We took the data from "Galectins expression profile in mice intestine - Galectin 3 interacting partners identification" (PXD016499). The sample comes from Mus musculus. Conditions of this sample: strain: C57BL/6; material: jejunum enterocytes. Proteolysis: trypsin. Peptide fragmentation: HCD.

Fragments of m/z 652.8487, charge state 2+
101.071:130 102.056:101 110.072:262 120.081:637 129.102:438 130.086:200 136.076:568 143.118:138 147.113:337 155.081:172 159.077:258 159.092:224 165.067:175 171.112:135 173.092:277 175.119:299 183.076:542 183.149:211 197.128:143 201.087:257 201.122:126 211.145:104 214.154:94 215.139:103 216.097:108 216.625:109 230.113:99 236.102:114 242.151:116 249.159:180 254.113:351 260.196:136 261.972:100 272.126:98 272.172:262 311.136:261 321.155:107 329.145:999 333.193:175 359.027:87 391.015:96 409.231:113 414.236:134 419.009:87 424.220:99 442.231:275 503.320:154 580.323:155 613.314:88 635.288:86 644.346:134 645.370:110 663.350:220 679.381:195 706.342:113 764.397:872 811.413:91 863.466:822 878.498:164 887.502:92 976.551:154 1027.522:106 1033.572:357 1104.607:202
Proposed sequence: (ac)-ASAGLVTC(cam)GSVLK [moderate, 80%]
Measured neutral mass: 1303.683 Da
Peak identities:
mz,ion
129.102,y1-H2O
130.086,y1-NH3
143.118,internal-GL-CO
147.113,y1
159.077,internal-SA
171.112,internal-GL
173.092,a2
183.076,b2-H2O
201.087,b2
201.122,internal-VT
216.097,internal-SAG
242.151,internal-AGL
254.113,b3-H2O
260.196,y2
272.126,b3
311.136,b4-H2O
329.145,b4
414.236,a5
424.220,b5-H2O
442.231,b5
503.320,y5
663.350,y6
764.397,y7
863.466,y8
976.551,y9
1033.572,y10
1104.607,y11